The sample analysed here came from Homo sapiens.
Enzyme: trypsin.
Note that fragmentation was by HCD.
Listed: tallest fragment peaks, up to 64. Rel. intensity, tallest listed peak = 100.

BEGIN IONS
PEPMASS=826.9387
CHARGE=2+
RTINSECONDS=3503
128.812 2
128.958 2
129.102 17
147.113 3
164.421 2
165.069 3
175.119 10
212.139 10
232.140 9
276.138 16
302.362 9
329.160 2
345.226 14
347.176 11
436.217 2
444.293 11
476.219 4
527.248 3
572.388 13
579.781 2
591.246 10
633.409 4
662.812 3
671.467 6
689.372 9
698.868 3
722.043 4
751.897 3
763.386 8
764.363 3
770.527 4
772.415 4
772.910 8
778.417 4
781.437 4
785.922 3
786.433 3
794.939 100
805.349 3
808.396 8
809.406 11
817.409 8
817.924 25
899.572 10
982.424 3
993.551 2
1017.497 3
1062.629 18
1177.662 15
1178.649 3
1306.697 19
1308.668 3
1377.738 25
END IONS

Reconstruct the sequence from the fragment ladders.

The neutral mass of the precursor (m/z 826.9387, 2+) is 1651.863 Da.

The y series goes from the C-terminus, and its starting value is water plus a proton (19.018):
y1 175.119: +156.101 = R
y2 232.140: +57.021 = G
y3 345.226: +113.086 = L/I
y4 444.293: +99.067 = V
y5 572.388: +128.095 = K
y6 671.467: +99.079 = V
y7 770.527: +99.060 = V
y8 899.572: +129.045 = E
y9 1062.629: +163.057 = Y
y10 1177.662: +115.033 = D
y11 1306.697: +129.035 = E
y12 1377.738: +71.041 = A
What is left from the last y ion to MH+: 275.13 = maybe F + Q, or K + M(+15.99); order not shown

b series, N-terminal end first, starting from the mass of a proton (1.007):
b2 276.138: +275.131 = maybe F + Q, or K + M(+15.99); order not shown
b3 347.176: +71.038 = A
b4 476.219: +129.043 = E
b5 591.246: +115.027 = D
b 982.424: +391.178 = a gap (residues unknown)
b 1308.668: +326.244 = a gap (residues unknown)
Delta (MH+ - H2O - last b): 326.19 = a gap (residues unknown)

Result: [275.131 Da]AEDYEVVKVLGR, incomplete where a mass is shown. Mass does not tell L from I, so L stands for either.

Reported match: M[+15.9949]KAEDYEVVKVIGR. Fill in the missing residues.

M[+15.9949]K accounts for the 275.131 gap (calc. 275.130).
The whole peptide comes to 1651.860 Da, against 1651.863 measured.

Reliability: 99%
Assigned peaks: 175.119: y1; 212.139: b2-CH4SO; 232.140: y2; 276.138: b2; 329.160: b3-H2O; 345.226: y3; 347.176: b3; 444.293: y4; 476.219: b4; 527.248: b5-CH4SO; 572.388: y5; 591.246: b5; 671.467: y6; 689.372: y12^2; 770.527: y7; 794.939: precursor-CH4SO^2; 817.924: precursor-H2O^2; 899.572: y8; 982.424: b8; 1017.497: b9-CH4SO; 1062.629: y9; 1177.662: y10; 1306.697: y11; 1308.668: b11; 1377.738: y12